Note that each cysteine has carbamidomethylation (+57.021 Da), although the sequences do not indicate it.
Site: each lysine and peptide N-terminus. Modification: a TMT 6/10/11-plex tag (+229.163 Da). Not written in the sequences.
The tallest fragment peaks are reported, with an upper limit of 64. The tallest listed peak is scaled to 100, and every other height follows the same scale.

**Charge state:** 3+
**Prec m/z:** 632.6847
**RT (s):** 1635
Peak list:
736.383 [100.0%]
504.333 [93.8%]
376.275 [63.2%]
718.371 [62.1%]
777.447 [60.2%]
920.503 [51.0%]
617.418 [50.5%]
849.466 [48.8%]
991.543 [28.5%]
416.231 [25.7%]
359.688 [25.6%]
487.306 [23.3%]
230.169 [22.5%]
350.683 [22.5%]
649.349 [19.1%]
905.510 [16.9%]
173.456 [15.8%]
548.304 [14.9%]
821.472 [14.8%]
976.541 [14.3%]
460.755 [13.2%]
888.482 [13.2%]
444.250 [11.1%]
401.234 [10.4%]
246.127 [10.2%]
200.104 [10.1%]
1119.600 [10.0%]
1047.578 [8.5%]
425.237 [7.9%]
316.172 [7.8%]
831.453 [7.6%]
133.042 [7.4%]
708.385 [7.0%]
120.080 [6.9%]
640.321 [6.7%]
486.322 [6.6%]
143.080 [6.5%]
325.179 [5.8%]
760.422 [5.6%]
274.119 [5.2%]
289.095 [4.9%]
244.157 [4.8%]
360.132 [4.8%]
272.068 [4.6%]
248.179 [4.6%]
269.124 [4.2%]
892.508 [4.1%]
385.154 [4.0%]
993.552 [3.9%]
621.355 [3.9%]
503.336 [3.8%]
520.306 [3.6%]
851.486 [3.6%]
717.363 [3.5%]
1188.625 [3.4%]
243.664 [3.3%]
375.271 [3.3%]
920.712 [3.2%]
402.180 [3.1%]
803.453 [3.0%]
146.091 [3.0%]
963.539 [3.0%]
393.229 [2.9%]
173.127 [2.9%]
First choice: GNFTSIAAQCLQK
P(correct): 99%
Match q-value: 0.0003
Fragment annotation: 736.383: b5, 504.333: y2, 376.275: y1, 718.371: b5-H2O, 777.447: y4, 920.503: b7, 617.418: y3, 849.466: b6, 991.543: b8, 487.306: y2-NH3, 230.169: tag ion, 649.349: b4, 905.510: y5, 548.304: b3, 821.472: a6, 976.541: y6, 888.482: y5-NH3, 401.234: b2, 246.127: internal CL-CO, 200.104: internal AQ, 1119.600: b9, 1047.578: y7, 831.453: b6-H2O, 133.042: imm(C(cam)), 708.385: a5, 120.080: imm(F), 486.322: y2-H2O, 143.080: internal AA, 760.422: y4-NH3, 274.119: internal CL, 289.095: internal QC, 244.157: y2-NH3 2+, 360.132: internal AQC, 892.508: a7, 621.355: a4, 520.306: a3, 402.180: internal QCL, 963.539: a8

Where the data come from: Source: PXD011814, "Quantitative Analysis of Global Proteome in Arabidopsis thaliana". Sampled organism(s): Arabidopsis thaliana. Sample conditions: material: seedling. Proteolysis was carried out with trypsin. These are HCD spectra acquired on Q Exactive.